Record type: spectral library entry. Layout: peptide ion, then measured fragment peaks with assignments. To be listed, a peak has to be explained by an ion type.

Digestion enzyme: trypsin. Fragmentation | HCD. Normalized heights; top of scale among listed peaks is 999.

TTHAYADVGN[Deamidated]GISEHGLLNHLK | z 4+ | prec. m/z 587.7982
147.112 246 y1
175.107 403 a2
185.092 838 b2-H2O
203.102 622 b2
240.134 92 int(GIS-H2O)
258.144 85 int(GIS)
260.196 90 y2
322.153 47 b3-H2O
340.162 191 b3
380.665 89 b7++
383.202 47 a4
411.199 105 b4
466.280 106 y8++
574.314 277 y10++
601.275 78 b12++
645.302 78 b6
659.366 247 y12++
659.866 249 y12++ iso1
716.888 222 y13++
745.392 610 y14++
760.325 999 b7
794.491 182 y7
969.487 225 y18++
Assignment confidence: 98%

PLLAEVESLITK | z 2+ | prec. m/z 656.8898
147.113 99 y1
157.134 42 int(LA-CO)
173.129 14 int(SL-CO)
183.115 14 int(SL-H2O)
183.149 999 a2
185.128 64 int(LA)
187.144 17 int(IT-CO)
199.181 56 int(LL-CO)
201.087 28 int(AE)
201.123 60 int(SL)
211.144 816 b2
215.139 55 int(IT)
227.175 28 int(LL)
229.118 18 int(EV)
230.151 25 y2-H2O
248.161 207 y2
300.156 46 int(AEV)
312.156 16 int(ESL-H2O)
314.170 51 int(LAE)
324.229 264 b3
330.168 15 int(ESL)
361.245 116 y3
395.267 105 b4
474.329 53 y4
524.310 106 b5
561.360 129 y5
623.379 23 b6
690.405 144 y6
789.473 200 y7
821.444 22 b8-H2O
839.459 22 b8
900.506 17 y8-H2O
918.517 238 y8
989.551 532 y9
1084.631 18 y10-H2O
1102.636 544 y10
1215.724 130 y11
Assignment confidence: 99%

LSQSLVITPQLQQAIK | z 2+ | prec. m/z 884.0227
147.112 386 y1
201.123 145 b2
311.171 272 b3-H2O
329.182 137 b3
388.220 105 a4
398.205 398 b4-H2O
416.214 146 b4
459.292 96 y4
511.287 142 b5-H2O
529.300 127 b5
610.354 118 b6-H2O
700.432 114 y6
925.547 999 y8
1026.591 903 y9
1139.677 796 y10
1238.745 642 y11
Assignment confidence: 99%

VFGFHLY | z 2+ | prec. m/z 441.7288
182.081 35 y1
219.149 603 a2
247.144 56 b2
295.166 59 y2
342.156 999 int(GFH)
398.219 67 int(FHL)
432.224 311 y3
455.240 282 int(GFHL)
489.225 254 int(FGFH)
579.297 42 y4
636.314 225 y5
783.381 189 y6
Assignment confidence: 99%